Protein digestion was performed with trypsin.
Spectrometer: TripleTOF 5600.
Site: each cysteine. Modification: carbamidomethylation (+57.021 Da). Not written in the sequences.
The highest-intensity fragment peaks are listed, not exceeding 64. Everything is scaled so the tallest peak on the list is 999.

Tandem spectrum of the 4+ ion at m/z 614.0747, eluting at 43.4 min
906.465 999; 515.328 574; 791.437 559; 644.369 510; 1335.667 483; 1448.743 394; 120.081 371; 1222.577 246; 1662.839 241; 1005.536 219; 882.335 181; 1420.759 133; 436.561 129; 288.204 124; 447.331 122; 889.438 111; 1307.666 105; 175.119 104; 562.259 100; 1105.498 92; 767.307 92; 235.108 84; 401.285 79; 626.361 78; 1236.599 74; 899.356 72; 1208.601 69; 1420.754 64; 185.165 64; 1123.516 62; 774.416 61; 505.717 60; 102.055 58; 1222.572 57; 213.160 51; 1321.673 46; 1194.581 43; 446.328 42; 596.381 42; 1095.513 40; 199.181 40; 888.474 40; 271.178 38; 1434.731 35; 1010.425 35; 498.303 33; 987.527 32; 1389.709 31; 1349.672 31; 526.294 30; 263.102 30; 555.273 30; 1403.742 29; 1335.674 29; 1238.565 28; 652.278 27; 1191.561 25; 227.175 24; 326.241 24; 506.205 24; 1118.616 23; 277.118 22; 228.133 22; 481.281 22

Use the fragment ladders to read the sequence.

Precursor m/z 614.0747, charge 4+, neutral mass 2452.270 Da.

y fragments, read from the C-terminus, starting with one water and one proton (19.018):
y1 175.119: +156.101 = R
y2 288.204: +113.085 = L/I
y3 401.285: +113.081 = L/I
y4 515.328: +114.043 = N
y5 644.369: +129.041 = E
y6 791.437: +147.068 = F
y7 906.465: +115.028 = D
y8 1005.536: +99.071 = V
y9 1118.616: +113.080 = L/I
How far from the last y ion to MH+? 1334.66 = unidentified residues

Reading the b ions from the N-terminus, with a proton (1.007) as the start:
b 652.278: +651.271 = unidentified residues
b 767.307: +115.029 = D
b 882.335: +115.028 = D
b 1010.425: +128.090 = K
b 1123.516: +113.091 = L/I
b 1222.577: +99.061 = V
b 1335.667: +113.090 = L/I
b 1448.743: +113.076 = L/I
b 1662.839: +214.096 = a gap that could be D + V

Together the steps give [gap 651.271]DDKLVLLVDFENLLR, with each open stretch written as its mass. Any L could be I.

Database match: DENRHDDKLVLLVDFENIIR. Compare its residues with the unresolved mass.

651.271: DENRH, 651.272 by calculation
Whole peptide: calculated 2452.271 Da, measured 2452.270.

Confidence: secure
Labelled peaks:
  102.055 immonium E
  120.081 immonium F
  175.119 y1
  185.165 LV-CO internal
  199.181 LL-CO internal
  213.160 LV internal
  227.175 LL internal
  228.133 NI internal
  235.108 DF-CO internal
  263.102 DF internal
  271.178 y2-NH3
  277.118 FE internal
  288.204 y2
  326.241 LVL internal
  401.285 y3
  498.303 y4-NH3
  505.717 b8^2
  515.328 y4
  562.259 b9^2
  626.361 y5-H2O
  644.369 y5
  652.278 b5
  767.307 b6
  774.416 b13^2
  791.437 y6
  882.335 b7
  889.438 y7-NH3
  906.465 y7
  987.527 y8-H2O
  1005.536 y8
  1010.425 b8
  1095.513 a9
  1105.498 b9-H2O
  1118.616 y9
  1123.516 b9
  1194.581 a10
  1222.577 b10
  1307.666 a11
  1335.667 b11
  1420.754 a12
  1448.743 b12
  1662.839 b14